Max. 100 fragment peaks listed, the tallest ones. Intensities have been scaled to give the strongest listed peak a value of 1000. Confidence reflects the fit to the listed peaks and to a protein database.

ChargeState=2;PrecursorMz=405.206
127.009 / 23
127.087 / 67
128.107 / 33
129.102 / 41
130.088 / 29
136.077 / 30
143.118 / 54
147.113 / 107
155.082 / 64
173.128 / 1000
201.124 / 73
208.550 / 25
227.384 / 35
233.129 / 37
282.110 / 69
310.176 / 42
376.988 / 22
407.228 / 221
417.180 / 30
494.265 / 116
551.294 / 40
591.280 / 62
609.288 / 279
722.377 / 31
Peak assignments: 147.113 y(1) +K, 310.176 y(2) +Y, 407.228 y(3) +P, 494.265 y(4) +S, 609.288 y(5) +D, 722.377 y(6) +I, 201.124 b(2) +SI, 129.102 y(1)-H2O, 130.088 y(1)-NH3, 591.280 y(5)-H2O, 173.128 a(2), 136.077 immonium Y
Peptide: SIDSPYK
Match confidence: 99%
Close rivals: -
Elemental formula: C36H56N8O13; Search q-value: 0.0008; Stretches of unproven order: none

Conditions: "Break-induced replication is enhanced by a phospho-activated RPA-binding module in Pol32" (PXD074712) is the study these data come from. Organisms in this study: Escherichia coli and Saccharomyces cerevisiae. Sample details: material: recombinant Trx-Pol32 RBM (aa 248-264) fusion protein expressed in E. coli; treatment: in vitro kinase reaction with TAP-tagged Cka2. Enzymatic digestion was performed using trypsin. Which instrument and fragmentation? Orbitrap Exploris 480 and HCD.